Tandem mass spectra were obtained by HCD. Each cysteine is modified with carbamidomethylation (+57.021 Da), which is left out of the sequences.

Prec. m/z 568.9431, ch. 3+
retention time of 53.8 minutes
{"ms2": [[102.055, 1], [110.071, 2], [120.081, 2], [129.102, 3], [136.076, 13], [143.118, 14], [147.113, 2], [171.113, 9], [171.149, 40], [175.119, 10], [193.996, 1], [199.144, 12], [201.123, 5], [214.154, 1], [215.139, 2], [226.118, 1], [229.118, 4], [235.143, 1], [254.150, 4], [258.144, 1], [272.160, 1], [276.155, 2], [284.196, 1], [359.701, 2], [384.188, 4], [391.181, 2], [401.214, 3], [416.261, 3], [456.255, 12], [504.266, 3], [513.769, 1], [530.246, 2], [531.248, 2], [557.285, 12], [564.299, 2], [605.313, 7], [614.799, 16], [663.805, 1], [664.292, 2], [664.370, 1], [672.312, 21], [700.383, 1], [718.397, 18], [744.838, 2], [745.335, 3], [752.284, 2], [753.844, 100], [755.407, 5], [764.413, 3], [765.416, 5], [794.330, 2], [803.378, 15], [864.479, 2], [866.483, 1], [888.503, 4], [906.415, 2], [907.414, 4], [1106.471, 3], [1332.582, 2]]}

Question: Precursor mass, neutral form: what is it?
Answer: 1703.807 Da; that is (m/z − 1.00728) times 3.

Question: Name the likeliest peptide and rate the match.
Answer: VVYDDSDRPSGIPER, 99%

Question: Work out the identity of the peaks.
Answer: 753.844: y13^2+; 171.149: a2; 672.312: y12^2+; 614.799: y11^2+; 803.378: y14^2+; 143.118: int. GI-CO; 136.076: imm Y; 456.255: y8^2+; 557.285: y10^2+; 199.144: b2; 175.119: y1; 171.113: int. GI; 755.407: y7; 384.188: y3-NH3; 401.214: y3; 745.335: y13-NH3^2+; 744.838: y13-H2O^2+; 663.805: y12-NH3^2+; 258.144: int. SGI; 513.769: y9^2+; 102.055: imm E

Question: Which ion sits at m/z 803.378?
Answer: The ion at m/z 803.378 is y14^2+, corresponding to the last 14 residues (VYDDSDRPSGIPER), charge 2+.